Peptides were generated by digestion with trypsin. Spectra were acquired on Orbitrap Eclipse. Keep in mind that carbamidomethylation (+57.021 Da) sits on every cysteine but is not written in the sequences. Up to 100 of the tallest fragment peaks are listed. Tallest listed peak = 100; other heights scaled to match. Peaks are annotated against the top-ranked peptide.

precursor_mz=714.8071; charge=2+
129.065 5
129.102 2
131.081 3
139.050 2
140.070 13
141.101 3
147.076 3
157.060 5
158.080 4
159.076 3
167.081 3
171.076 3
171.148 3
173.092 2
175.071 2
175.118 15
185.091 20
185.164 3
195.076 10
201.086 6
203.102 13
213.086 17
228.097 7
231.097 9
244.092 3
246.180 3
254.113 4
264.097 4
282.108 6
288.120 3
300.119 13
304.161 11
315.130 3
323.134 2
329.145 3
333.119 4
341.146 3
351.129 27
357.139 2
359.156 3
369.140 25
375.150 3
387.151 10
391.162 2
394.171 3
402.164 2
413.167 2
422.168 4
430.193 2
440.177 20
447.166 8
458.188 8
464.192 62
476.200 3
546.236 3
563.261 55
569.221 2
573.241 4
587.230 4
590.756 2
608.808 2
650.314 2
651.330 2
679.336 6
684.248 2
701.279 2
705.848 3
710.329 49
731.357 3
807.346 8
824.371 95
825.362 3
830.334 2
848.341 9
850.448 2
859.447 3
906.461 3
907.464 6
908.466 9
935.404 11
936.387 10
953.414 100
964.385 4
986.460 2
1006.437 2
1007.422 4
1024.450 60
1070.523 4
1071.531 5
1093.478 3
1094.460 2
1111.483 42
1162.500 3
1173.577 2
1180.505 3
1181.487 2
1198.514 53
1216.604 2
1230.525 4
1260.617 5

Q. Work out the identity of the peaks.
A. {"y_1 +R": 175.118, "y_2 +E": 304.161, "y_3 +C": 464.192, "y_4 +V": 563.261, "y_5 +F": 710.329, "y_6 +N": 824.371, "y_7 +E": 953.414, "y_8 +A": 1024.450, "y_9 +S": 1111.483, "y_10 +S": 1198.514, "b_2 +ET": 231.097, "b_5 +SSA": 476.200, "y_3-17": 447.166, "y_4-17": 546.236, "y_6-17": 807.346, "y_7-18": 935.404, "y_7-17": 936.387, "y_8-18": 1006.437, "y_8-17": 1007.422, "y_9-18": 1093.478, "y_9-17": 1094.460, "y_10-18": 1180.505, "y_10-17": 1181.487, "y_10-18^2": 590.756, "b_2-18": 213.086, "b_3-18": 300.119, "b_4-18": 387.151, "b_5-18": 458.188, "b_6-18": 587.230, "b_7-18": 701.279, "b_8-18": 848.341, "a_2": 203.102, "internal-SA-28": 131.081, "internal-SS-28": 147.076, "internal-SS-18": 157.060, "internal-SA": 159.076, "internal-AE-28": 173.092, "internal-SS": 175.071, "internal-AE": 201.086, "internal-EN": 244.092, "internal-SAE": 288.120, "internal-AEN": 315.130, "internal-SSAE": 375.150, "internal-ENF": 391.162, "internal-SAEN": 402.164}

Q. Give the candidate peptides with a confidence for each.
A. ETSSAENFVCER
Chance of being right: 99%

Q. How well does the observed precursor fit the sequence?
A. Error +0.7 ppm vs. calculated m/z 714.8066.

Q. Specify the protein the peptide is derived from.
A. Thionin-like protein (KIW84_075611, A0A9D4VUF7, Pisum sativum), residues 41 to 52.